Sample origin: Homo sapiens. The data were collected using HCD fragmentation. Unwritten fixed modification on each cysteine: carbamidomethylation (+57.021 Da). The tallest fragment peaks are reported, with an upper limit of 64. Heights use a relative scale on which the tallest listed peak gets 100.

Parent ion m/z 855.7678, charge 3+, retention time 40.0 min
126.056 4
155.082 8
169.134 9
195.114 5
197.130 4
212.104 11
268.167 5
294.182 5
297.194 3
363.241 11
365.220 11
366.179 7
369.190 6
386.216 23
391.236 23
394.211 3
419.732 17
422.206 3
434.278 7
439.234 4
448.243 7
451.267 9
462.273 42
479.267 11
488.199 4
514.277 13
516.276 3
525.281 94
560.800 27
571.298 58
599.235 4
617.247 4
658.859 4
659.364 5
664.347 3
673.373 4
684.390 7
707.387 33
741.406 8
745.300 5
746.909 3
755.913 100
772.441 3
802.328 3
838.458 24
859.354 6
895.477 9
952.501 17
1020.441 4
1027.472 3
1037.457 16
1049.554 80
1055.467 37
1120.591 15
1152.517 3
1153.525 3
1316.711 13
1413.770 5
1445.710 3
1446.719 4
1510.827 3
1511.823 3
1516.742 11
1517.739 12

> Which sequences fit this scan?
GETAEEQGGPVPPPVAPGGPGLGGAPGGR - 99%

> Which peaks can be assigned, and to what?
int(GP) 155.082
int(PV-CO) 169.134
int(PP) 195.114
int(PV) 197.130
int(GGP) 212.104
int(PVA) 268.167
int(PVP) 294.182
int(PPVA) 365.220
int(PGGPG) 366.179
y4-NH3+ 369.190
y4+ 386.216
int(PVPP) 391.236
y10++ 419.732
y11++ 448.243
int(PPPVA) 462.273
int(PVAPGG) 479.267
b5+ 488.199
y6+ 514.277
y13++ 525.281
y14++ 560.800
y7+ 571.298
b6-H2O+ 599.235
b6+ 617.247
y16++ 658.859
y16++ iso1 659.364
y8+ 684.390
y17++ 707.387
y9+ 741.406
b7+ 745.300
y18++ 755.913
b8+ 802.328
y10+ 838.458
b9+ 859.354
y11+ 895.477
y12+ 952.501
a11+ 1027.472
b11-H2O+ 1037.457
y13+ 1049.554
b11+ 1055.467
y14+ 1120.591
b12+ 1152.517
b12+ iso1 1153.525
y16+ 1316.711
y17+ 1413.770
b15+ 1445.710
b15+ iso1 1446.719
y18+ 1510.827
y18+ iso1 1511.823
b16+ 1516.742
b16+ iso1 1517.739

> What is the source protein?
MAP kinase-activated protein kinase 3 (MAPKAPK3, Q16644), residues 3 to 31.